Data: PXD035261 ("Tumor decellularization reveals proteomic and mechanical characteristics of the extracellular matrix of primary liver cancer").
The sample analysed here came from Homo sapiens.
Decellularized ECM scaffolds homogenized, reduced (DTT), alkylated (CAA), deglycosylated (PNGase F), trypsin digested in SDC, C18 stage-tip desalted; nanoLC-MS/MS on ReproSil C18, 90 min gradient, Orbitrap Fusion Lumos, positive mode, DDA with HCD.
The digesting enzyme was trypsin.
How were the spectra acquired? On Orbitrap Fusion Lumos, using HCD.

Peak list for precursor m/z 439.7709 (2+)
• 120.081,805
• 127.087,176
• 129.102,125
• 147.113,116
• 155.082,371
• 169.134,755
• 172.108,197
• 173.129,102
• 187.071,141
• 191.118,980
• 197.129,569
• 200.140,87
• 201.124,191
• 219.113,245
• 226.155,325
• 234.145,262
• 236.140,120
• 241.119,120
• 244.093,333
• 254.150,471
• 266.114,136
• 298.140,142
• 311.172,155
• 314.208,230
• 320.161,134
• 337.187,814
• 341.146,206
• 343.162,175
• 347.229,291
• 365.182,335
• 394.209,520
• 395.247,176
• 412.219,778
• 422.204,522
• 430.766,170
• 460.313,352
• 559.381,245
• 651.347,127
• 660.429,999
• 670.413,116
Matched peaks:
147.113,y1 +K
234.145,y2 +S
347.229,y3 +L
460.313,y4 +I
559.381,y5 +V
660.429,y6 +T
219.113,b2 +AF
320.161,b3 +T
129.102,y1-H2O
395.247,y7-H2O^2
191.118,a2
430.766,precursor-H2O^2
314.208,TVI internal
120.081,immonium F
Proposed peptide: AFTVILSK
Assignment confidence: high
Calculated monoisotopic mass: 877.5273 Da; Error: -0.1 ppm; Bonds covered: 6 of 7; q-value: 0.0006; Protein match: Collagen alpha-1(X) chain (COL10A1, Q03692); Protein positions: 553-560; Organism: Homo sapiens; Neutral mass: 877.527 Da; Cleavage: one end was not made by the enzyme